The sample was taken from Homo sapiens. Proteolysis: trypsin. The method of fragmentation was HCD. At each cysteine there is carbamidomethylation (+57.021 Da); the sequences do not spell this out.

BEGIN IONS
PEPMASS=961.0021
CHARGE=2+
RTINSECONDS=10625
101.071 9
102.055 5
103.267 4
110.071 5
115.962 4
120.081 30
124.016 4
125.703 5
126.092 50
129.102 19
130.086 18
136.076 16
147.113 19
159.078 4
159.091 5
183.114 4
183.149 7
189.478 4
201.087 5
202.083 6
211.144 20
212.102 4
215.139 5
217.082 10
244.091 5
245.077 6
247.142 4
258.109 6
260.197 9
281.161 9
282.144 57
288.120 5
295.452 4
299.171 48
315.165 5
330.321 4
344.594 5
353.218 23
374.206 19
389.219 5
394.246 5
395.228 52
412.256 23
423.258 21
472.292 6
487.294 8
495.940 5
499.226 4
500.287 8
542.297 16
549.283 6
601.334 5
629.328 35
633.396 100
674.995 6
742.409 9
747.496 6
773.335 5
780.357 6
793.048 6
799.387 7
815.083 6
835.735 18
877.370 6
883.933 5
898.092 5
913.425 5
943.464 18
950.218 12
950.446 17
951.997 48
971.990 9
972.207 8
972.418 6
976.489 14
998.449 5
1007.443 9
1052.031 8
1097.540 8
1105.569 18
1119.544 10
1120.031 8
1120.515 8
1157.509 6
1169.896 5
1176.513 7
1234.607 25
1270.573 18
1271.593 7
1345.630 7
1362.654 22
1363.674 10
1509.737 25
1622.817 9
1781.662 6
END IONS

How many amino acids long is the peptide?
Number of residues: 15.

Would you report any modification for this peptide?
Yes. Present: acetylation on the N-terminus.

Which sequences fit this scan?
(ac)-QKLFQEDDEIPLYLK
Confidence in the match: good, 95%
Not ruled out: QK(ac)LFQEDDEIPLYLK, speculative, 5%
The site of the modification is ambiguous.

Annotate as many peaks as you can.
y5 (633.396); b2-NH3 (282.144); b3-NH3 (395.228); precursor-H2O 2+ (951.997); b2 (299.171); imm. F (120.081); y10 (1234.607); y12 (1509.737); b3 (412.256); y11 (1362.654); y3 (423.258); int. IP (211.144); y1 (147.113); y1-H2O (129.102); int. PLY (374.206); y1-NH3 (130.086); b10-H2O (1270.573); y9 (1105.569); imm. Y (136.076); b4-NH3 (542.297); int. ED-CO (217.082); b2-H2O (281.161); y13 (1622.817); y2 (260.197); imm. Q (101.071); y11-NH3 (1345.630); int. IP-CO (183.149); b10-NH3 (1271.593); b6-NH3 (799.387); int. ED (245.077); b9-H2O (1157.509); int. QE (258.109); b7-H2O (913.425); b3-H2O (394.246); imm. E (102.055); int. LFQ (389.219)

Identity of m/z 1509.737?
The ion at m/z 1509.737 is y12, corresponding to the last 12 residues (FQEDDEIPLYLK), charge 1+.